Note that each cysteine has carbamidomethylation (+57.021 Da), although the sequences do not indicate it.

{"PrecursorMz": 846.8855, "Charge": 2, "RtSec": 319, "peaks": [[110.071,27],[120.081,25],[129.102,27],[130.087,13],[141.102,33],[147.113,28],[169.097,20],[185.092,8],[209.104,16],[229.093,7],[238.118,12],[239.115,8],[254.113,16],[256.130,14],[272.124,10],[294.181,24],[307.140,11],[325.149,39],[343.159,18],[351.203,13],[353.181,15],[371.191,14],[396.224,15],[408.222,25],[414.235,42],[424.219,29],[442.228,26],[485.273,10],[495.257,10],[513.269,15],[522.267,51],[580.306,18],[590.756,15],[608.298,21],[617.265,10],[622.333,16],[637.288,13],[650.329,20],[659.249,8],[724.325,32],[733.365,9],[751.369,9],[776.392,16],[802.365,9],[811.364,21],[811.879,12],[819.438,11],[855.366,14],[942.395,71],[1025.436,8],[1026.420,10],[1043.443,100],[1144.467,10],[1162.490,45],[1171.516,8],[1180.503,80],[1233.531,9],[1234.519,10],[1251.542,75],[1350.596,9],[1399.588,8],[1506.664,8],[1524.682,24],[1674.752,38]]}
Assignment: APSSVAHTSMSDNGGFK
Chance of being right: 0.99
Other contenders: -
Formula: C70H109N21O26S
Theoretical neutral mass: 1691.7573 Da
Share of listed intensity explained: 87%
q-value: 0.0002
Precursor neutral mass: 1691.756 Da
Order taken from the database: none
Identified fragments: 110.071 [imm. H] | 120.081 [imm. F] | 129.102 [y1-H2O] | 130.087 [y1-NH3] | 141.102 [a2] | 147.113 [y1] | 169.097 [b2] | 185.092 [int. PS] | 209.104 [int. AH] | 229.093 [int. NGG] | 238.118 [b3-H2O] | 239.115 [int. HT] | 254.113 [int. PSS-H2O] | 256.130 [b3] | 272.124 [int. PSS] | 294.181 [y2] | 325.149 [b4-H2O] | 343.159 [b4] | 351.203 [y3] | 371.191 [int. PSSV] | 408.222 [y4] | 414.235 [a5] | 424.219 [b5-H2O] | 442.228 [b5] | 485.273 [a6] | 495.257 [b6-H2O] | 513.269 [b6] | 522.267 [y5] | 590.756 [y11(2+)] | 617.265 [y12-H2O(2+)] | 622.333 [a7] | 637.288 [y6] | 650.329 [b7] | 724.325 [y7] | 733.365 [b8-H2O] | 751.369 [b8] | 802.365 [y16-H2O(2+)] | 811.364 [y16(2+)] | 855.366 [y8] | 942.395 [y9] | 1025.436 [y10-H2O] | 1026.420 [y10-NH3] | 1043.443 [y10] | 1162.490 [y11-H2O] | 1171.516 [b12] | 1180.503 [y11] | 1233.531 [y12-H2O] | 1234.519 [y12-NH3] | 1251.542 [y12] | 1350.596 [y13] | 1399.588 [b15] | 1506.664 [y15-H2O] | 1524.682 [y15]

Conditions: The data also served to build spectral libraries for DIA and PRM assays of SARS-CoV-2 proteins. Protein cleavage by trypsin. MS instrument: Orbitrap Fusion Lumos.